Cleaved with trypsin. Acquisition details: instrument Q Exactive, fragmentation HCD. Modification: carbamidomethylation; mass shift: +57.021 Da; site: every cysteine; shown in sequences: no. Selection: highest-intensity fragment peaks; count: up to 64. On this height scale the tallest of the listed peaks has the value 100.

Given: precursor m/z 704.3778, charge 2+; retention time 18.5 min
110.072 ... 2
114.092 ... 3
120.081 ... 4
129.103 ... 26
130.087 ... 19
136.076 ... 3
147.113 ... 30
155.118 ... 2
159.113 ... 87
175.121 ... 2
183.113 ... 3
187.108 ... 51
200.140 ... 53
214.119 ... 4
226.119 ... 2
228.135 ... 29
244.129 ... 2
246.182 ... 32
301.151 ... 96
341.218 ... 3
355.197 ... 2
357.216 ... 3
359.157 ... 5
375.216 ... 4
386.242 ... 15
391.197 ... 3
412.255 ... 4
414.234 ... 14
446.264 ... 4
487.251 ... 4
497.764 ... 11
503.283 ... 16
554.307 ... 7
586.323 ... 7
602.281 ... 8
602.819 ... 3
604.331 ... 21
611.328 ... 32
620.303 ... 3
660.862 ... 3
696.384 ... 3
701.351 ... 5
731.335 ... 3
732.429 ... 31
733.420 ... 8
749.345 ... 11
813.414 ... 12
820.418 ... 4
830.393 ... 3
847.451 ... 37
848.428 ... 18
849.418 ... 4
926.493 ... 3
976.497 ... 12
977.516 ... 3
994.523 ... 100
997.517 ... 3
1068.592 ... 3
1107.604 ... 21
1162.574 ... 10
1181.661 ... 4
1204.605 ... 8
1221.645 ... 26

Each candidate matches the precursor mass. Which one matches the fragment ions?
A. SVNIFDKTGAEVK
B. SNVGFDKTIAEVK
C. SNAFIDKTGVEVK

Chosen: A (SVNIFDKTGAEVK).

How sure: very high
Fragment annotation: 994.523 y(9) | 301.151 b(3) | 159.113 a(2) | 200.140 internal NI-CO | 187.108 b(2) | 847.451 y(8) | 611.328 y(11)++ | 246.182 y(2) | 732.429 y(7) | 147.113 y(1) | 228.135 internal NI | 129.103 y(1)-H2O | 1221.645 y(11) | 604.331 y(6) | 1107.604 y(10) | 130.087 y(1)-NH3 | 503.283 y(5) | 386.242 a(4) | 414.234 b(4) | 497.764 y(9)++ | 1162.574 b(11) | 554.307 y(10)++ | 586.323 y(6)-H2O | 359.157 internal TGAE | 120.081 imm(F) | 214.119 internal VN | 446.264 y(4) | 391.197 internal FDK | 602.819 y(11)-NH3++ | 660.862 y(12)++ | 357.216 y(3)-H2O | 244.129 internal DK